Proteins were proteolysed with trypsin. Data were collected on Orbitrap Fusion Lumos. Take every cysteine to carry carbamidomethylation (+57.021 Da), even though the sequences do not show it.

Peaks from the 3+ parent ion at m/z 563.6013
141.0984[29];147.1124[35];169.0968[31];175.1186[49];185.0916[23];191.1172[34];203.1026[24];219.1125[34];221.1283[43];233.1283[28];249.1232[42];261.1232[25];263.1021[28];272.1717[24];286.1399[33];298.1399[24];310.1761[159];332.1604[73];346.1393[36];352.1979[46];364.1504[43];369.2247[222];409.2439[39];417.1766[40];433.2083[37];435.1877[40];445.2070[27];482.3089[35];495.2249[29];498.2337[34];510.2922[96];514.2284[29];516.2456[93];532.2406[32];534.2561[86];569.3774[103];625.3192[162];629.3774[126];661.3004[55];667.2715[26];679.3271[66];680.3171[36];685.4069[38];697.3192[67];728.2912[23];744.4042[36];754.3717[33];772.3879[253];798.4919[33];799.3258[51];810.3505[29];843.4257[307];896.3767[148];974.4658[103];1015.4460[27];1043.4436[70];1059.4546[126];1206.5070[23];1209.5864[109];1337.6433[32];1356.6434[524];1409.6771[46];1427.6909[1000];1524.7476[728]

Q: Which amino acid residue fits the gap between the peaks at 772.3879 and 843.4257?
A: Gap of 71.0378 observed, consistent with residue mass 71.0371 for alanine (A).

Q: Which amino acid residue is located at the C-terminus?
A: K = lysine.

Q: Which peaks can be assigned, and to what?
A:
y1 +K	147.1124
y2 +Y	310.1761
y3 +V	409.2439
y4 +T	510.2922
y5 +D	625.3192
y6 +F	772.3879
y7 +A	843.4257
y8 +M	974.4658
b2 +TT	203.1026
y6-H2O	754.3717
b2-H2O	185.0916
b3-H2O	286.1399
b4-H2O	433.2083
b5-H2O	534.2561
b6-H2O	697.3192
int(FDT-H2O)	346.1393
int(FDT)	364.1504
int(AFDT)	435.1877

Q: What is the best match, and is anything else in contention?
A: TTTFTYMAFDTVYK (confidence 0.99)

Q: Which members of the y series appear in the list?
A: y1, y2, y3, y4, y5, y6, y7 and y8.

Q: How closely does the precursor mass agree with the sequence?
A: The error is +1.0 ppm relative to the theoretical m/z of 563.6007.